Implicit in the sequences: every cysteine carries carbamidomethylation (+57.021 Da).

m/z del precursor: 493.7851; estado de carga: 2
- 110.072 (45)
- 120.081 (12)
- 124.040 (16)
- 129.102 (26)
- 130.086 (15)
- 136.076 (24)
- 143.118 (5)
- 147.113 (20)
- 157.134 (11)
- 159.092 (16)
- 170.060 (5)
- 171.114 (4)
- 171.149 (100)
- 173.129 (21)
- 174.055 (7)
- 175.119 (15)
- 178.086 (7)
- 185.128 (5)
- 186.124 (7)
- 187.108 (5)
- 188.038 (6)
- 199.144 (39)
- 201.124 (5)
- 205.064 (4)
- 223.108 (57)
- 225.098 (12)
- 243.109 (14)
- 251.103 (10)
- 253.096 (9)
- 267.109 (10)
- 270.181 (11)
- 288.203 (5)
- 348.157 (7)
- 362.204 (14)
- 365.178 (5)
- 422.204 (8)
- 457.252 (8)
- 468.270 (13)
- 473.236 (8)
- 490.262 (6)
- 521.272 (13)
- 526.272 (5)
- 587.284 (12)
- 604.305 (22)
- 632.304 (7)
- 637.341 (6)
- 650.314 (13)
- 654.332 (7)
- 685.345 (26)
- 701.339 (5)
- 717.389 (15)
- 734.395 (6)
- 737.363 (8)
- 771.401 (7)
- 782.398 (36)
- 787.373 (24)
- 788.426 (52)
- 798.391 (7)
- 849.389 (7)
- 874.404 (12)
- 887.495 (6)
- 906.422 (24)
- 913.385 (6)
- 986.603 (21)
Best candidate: VVALNQNTK
How sure: 0.99
Modified residues: none
Elemental formula: C42H75N13O14
Monoisotopic mass: 985.5556 Da
Explained intensity: 37%
Measured neutral mass: 985.556 Da
Interpreted peaks:
y(1)-18 129.102
y(1)-17 130.086
y(1) 147.113
a(2) 171.149
b(2) 199.144
b(3) 270.181
y(3) 362.204
y(4)-17 473.236
y(4) 490.262
y(5)-17 587.284
y(5) 604.305
y(6) 717.389
y(7)-17 771.401
y(7) 788.426
y(8) 887.495

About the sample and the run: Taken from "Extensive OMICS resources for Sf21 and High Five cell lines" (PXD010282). Species in the dataset: Spodoptera frugiperda and Trichoplusia ni. Sample conditions: strain: Sf21; material: cells; extract: tryptic peptides, high pH reversed-phase prefractionated; method: MaxQuant Andromeda peak list, HCD FTMS. The protein sample was treated with trypsin for digestion. The peak lists were processed by MaxQuant, which moves fragments of known charge to their 1+ m/z.